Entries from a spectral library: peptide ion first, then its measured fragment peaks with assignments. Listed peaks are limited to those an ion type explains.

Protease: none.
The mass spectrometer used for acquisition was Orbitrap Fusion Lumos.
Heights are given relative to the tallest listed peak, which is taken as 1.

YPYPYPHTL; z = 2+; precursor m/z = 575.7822
110.071 : 0.071 (immonium H)
136.075 : 0.590 (immonium Y)
215.138 : 0.030 (y2-H2O)
233.128 : 0.651 (a2)
233.147 : 0.082 (y2)
235.118 : 0.186 (int. PH)
261.122 : 0.584 (b2)
336.165 : 0.031 (int. PHT)
370.207 : 0.060 (y3)
424.185 : 0.095 (b3)
445.720 : 0.064 (y7++)
449.249 : 0.218 (y4-H2O)
467.260 : 0.498 (y4)
485.244 : 0.028 (y8-H2O++)
494.249 : 0.058 (y8++)
495.234 : 0.094 (int. PYPH)
510.232 : 0.041 (b8++)
521.238 : 0.037 (b4)
596.279 : 0.049 (int. PYPHT)
618.294 : 0.028 (int. PYPYP)
630.319 : 0.089 (y5)
684.298 : 0.093 (b5)
709.363 : 0.236 (y6-H2O)
727.376 : 1.000 (y6)
755.349 : 0.030 (int. PYPYPH)
781.354 : 0.041 (b6)
872.425 : 0.057 (y7-H2O)
890.442 : 0.392 (y7)
918.411 : 0.205 (b7)
987.486 : 0.115 (y8)
P(correct): 0.99

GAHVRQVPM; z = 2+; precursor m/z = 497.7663
101.071 : 0.042 (a2)
110.071 : 0.075 (immonium H)
129.065 : 0.019 (b2)
247.110 : 0.729 (y2)
261.150 : 0.021 (b5++)
266.124 : 0.093 (b3)
365.192 : 0.029 (b4)
483.301 : 0.016 (int. VRQV)
521.293 : 0.074 (b5)
630.337 : 0.134 (y5)
632.328 : 0.023 (b6-NH3)
649.351 : 0.603 (b6)
712.379 : 0.019 (y6-NH3)
720.424 : 0.861 (a7)
729.405 : 0.234 (y6)
731.393 : 0.022 (b7-NH3)
748.419 : 1.000 (b7)
817.479 : 0.018 (a8)
845.471 : 0.085 (b8)
866.462 : 0.290 (y7)
P(correct): 0.99

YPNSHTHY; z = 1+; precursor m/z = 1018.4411
110.071 : 0.344 (immonium H)
212.102 : 0.143 (int. PN)
225.097 : 0.167 (int. SH)
233.128 : 0.152 (a2)
239.113 : 0.479 (int. HT)
261.123 : 0.159 (b2)
299.133 : 0.190 (int. PNS)
301.128 : 0.190 (y2-H2O)
308.134 : 0.149 (int. SHT-H2O)
319.139 : 0.920 (y2)
326.144 : 0.130 (int. SHT)
339.140 : 0.116 (int. NSH)
375.168 : 0.114 (b3)
402.176 : 0.144 (y3-H2O)
420.186 : 0.430 (y3)
436.192 : 0.255 (int. PNSH)
440.187 : 0.100 (int. NSHT)
444.187 : 0.120 (b4-H2O)
462.197 : 0.215 (b4)
537.239 : 0.235 (int. PNSHT)
539.233 : 0.282 (y4-H2O)
557.245 : 0.303 (y4)
571.260 : 0.973 (a5)
581.244 : 0.317 (b5-H2O)
599.255 : 0.635 (b5)
626.266 : 0.199 (y5-H2O)
644.277 : 0.351 (y5)
672.307 : 0.355 (a6)
674.298 : 0.175 (int. PNSHTH)
682.293 : 0.539 (b6-H2O)
700.303 : 0.560 (b6)
740.306 : 0.165 (y6-H2O)
741.295 : 0.174 (y6-NH3)
758.319 : 0.223 (y6)
809.367 : 0.440 (a7)
819.351 : 0.321 (b7-H2O)
837.361 : 0.636 (b7)
855.371 : 1.000 (y7)
1000.422 : 0.747 (precursor-H2O)
P(correct): 0.99